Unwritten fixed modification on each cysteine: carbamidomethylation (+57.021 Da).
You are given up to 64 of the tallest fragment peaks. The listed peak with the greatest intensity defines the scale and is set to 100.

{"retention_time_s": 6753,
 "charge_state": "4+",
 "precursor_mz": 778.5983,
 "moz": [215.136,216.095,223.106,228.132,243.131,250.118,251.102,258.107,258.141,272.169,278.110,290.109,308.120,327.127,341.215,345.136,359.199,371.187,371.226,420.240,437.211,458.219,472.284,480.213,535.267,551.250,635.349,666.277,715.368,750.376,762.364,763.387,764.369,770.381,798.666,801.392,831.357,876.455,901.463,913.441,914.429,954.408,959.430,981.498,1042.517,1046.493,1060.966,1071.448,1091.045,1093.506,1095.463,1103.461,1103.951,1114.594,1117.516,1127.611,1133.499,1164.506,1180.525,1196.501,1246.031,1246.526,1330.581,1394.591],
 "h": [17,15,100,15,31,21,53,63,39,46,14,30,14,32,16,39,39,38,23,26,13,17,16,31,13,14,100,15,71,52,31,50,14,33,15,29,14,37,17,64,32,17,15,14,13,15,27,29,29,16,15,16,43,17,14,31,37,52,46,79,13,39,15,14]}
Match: YSGAELVWCQEEHKNM(+15.99)GYYDYISPR
How sure: 99%
Mods: oxidation on M16 | Elemental formula: C138H195N35O44S2 | Theoretical neutral mass: 3110.3539 Da | Precursor mass error: +3.3 ppm | Share of listed intensity explained: 47% | Bond coverage: 14 of 24 | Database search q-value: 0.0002 | From protein: 2-oxoglutarate dehydrogenase-like, mitochondrial (Ogdhl, E9Q7L0) | Organism: Mus musculus
Marked peaks: y2 (272.169), y3 (359.199), y4 (472.284), y5 (635.349), y6 (750.376), y7 (913.441), y9 (1133.499), y11 (1394.591), y15(2+) (959.430), y17(2+) (1103.461), y18(2+) (1196.501), y19(2+) (1246.031), y23(3+) (954.408), b2 (251.102), b3 (308.120), y4-17(2+) (228.132), y18-64(2+) (1164.506), b3-18 (290.109), a2 (223.106), int(SGA) (216.095), int(GAE) (258.107), int(SGAE) (345.136), int(GAEL) (371.187)

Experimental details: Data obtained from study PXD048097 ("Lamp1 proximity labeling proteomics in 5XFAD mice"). The sample was prepared from Mus musculus. Conditions of this sample: treatment: proximity labeling with Lamp1 bait. Protein digestion was performed with trypsin. Mass spectrometer Q Exactive, fragmentation HCD.